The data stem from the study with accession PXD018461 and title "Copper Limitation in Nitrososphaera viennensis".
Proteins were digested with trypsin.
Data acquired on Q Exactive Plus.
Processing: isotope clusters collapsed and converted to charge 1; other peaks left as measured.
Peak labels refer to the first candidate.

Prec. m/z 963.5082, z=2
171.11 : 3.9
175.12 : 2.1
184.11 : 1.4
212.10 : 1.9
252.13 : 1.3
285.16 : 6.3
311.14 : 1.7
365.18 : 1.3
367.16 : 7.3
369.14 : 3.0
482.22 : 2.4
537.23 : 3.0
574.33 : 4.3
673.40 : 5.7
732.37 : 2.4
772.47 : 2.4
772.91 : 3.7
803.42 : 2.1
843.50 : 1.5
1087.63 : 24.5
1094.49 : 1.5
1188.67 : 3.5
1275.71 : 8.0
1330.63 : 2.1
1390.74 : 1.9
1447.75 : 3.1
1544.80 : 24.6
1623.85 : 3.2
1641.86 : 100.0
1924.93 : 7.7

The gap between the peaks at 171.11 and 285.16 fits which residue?
The gap equals 114.05 and corresponds to asparagine (N), which has a residue mass of 114.04.

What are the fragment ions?
1641.86 is y16, 1544.80 is y15, 1087.63 is y10, 1275.71 is y12, 367.16 is int. PPGD, 285.16 is b3, 673.40 is y6, 574.33 is y5, 171.11 is b2, 772.91 is y15^2, 1188.67 is y11, 1623.85 is y16-H2O, 1447.75 is y14, 772.47 is y7, 175.12 is y1, 212.10 is int. NP, 1390.74 is y13, 843.50 is y8, 184.11 is int. NP-CO, 365.18 is b4-NH3, 252.13 is int. PPG

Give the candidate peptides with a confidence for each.
VANPPGDSTPFAVVGQTLR
Confidence: 99%

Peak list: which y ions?
y1, y5, y6, y7, y8, y10, y11, y12, y13, y14, y15 and y16.